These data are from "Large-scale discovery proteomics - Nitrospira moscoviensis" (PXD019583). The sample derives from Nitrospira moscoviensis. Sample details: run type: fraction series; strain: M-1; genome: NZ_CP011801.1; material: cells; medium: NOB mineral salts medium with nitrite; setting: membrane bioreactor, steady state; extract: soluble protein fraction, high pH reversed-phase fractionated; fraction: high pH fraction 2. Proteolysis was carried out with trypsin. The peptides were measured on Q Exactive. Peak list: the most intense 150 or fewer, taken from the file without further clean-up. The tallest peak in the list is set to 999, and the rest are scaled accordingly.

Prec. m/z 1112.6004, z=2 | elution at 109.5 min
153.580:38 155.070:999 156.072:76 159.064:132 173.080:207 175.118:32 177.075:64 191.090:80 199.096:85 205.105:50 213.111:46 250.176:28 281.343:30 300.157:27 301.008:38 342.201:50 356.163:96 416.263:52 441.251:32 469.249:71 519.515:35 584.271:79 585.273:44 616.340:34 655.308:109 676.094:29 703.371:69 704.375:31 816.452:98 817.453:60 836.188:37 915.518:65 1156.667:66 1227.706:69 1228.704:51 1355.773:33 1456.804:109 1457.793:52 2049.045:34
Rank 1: (-17.03)-QMLLDALTQAQLVLSAEGLAR (prob. 99%)
PTMs: cyclisation to pyroglutamate on the N-terminus; Formula: C97H166N26O31S; Calculated mass: 2223.1933 Da; Precursor mass error: -3.2 ppm; Matched intensity: 38%; Cleavages seen: 14 of 20; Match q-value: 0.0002
Peak assignments: y1 at 175.12, y4 at 416.26, y6 at 616.34, y7 at 703.37, y8 at 816.45, y9 at 915.52, y11 at 1156.67, y12 at 1227.71, y13 at 1355.77, y14 at 1456.80, b3 at 356.16, b4 at 469.25, b5 at 584.27, b6 at 655.31, a4 at 441.25, internal-LDA at 300.16, internal-LLD at 342.20, b5 isotope at 585.27, y7 isotope at 704.38, y8 isotope at 817.45, y12 isotope at 1228.70